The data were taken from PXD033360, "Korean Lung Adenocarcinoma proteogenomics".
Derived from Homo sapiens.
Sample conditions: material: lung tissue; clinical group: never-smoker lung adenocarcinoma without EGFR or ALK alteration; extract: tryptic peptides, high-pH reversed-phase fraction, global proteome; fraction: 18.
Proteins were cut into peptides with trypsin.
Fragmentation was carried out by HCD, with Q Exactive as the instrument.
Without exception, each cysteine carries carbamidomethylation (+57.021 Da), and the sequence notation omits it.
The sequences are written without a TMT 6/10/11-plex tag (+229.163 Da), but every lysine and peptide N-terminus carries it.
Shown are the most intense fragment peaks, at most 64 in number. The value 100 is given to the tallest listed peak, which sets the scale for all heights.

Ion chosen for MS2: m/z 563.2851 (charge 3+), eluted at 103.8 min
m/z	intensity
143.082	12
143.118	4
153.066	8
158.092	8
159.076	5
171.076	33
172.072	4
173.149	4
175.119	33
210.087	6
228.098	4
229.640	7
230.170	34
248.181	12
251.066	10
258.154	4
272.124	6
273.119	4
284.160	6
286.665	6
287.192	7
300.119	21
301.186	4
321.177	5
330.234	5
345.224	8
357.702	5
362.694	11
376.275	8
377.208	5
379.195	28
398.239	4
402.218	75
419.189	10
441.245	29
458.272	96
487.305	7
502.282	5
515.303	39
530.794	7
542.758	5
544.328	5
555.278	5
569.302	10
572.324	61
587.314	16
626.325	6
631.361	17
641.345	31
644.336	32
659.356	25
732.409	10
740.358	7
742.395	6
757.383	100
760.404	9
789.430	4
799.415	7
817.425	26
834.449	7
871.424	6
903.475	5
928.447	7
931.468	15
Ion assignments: 175.119: y1+, 345.224: y3+, 458.272: y4+, 229.640: y4++, 587.314: y5+, 644.336: y6+, 757.383: y7+, 379.195: y7++, 871.424: y8+, 928.447: y9+, 287.192: b1+, 402.218: b2+, 515.303: b3+, 572.324: b4+, 659.356: b5+, 760.404: b6+, 817.425: b7+, 931.468: b8+, 158.092: y1-NH3+, 441.245: y4-NH3+, 569.302: y5-H2O+, 626.325: y6-H2O+, 740.358: y7-NH3+, 641.345: b5-H2O+, 742.395: b6-H2O+, 799.415: b7-H2O+, 487.305: a3+, 544.328: a4+, 631.361: a5+, 732.409: a6+, 789.430: a7+, 903.475: a8+, 143.082: internal-P[Oxidation]G-CO, 159.076: internal-TG, 171.076: internal-P[Oxidation]G, 172.072: internal-GN, 228.098: internal-NP[Oxidation], 273.119: internal-TGN, 284.160: internal-P[Oxidation]GL, 300.119: internal-P[Oxidation]GE, 230.170: intact tag
Suggested sequence: GDLGSTGNP[Oxidation]GEP[Oxidation]GLR, probability 0.90
PTMs: oxidation on P9 and oxidation on P12
Monoisotopic mass: 1686.8376 Da
Matched intensity: 86%
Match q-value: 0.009
Neutral mass: 1686.833 Da
Residues whose order the peaks leave open: G13-L14